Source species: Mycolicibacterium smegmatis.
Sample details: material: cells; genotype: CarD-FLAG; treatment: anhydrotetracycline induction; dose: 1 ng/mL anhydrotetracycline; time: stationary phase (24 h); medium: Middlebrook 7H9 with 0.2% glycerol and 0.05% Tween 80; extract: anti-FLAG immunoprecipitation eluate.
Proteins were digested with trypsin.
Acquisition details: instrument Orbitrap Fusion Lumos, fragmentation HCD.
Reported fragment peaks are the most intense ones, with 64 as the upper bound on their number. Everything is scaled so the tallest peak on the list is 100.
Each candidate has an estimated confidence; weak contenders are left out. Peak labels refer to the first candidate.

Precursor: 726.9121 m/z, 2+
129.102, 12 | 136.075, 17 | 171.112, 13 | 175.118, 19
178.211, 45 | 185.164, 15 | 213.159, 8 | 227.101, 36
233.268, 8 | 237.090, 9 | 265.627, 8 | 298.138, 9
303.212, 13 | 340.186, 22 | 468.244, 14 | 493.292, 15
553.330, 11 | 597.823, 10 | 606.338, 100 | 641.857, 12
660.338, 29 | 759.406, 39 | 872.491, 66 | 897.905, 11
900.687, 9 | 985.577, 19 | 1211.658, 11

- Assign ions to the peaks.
  175.12 = y1; 303.21 = y2; 660.34 = y5; 759.41 = y6; 872.49 = y7; 985.58 = y8; 493.29 = y8^2+; 1211.66 = y10; 606.34 = y10^2+; 641.86 = y11^2+; 171.11 = b2; 468.24 = b5; 597.82 = y10-NH3^2+; 185.16 = internal IV-CO; 213.16 = internal IV; 227.10 = internal PE; 298.14 = internal APE; 340.19 = internal PEI

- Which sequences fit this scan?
  LGAPEIIVNNEKR, 0.99

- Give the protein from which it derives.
  DNA-directed RNA polymerase subunit beta' (rpoC, A0QS66), residues 360 to 372.

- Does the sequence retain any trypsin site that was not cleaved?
  It contains 1, located after K12.

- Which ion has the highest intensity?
  Ion: y10^2+. m/z: 606.338. Corresponds to the last 10 residues (PEIIVNNEKR), charge 2+.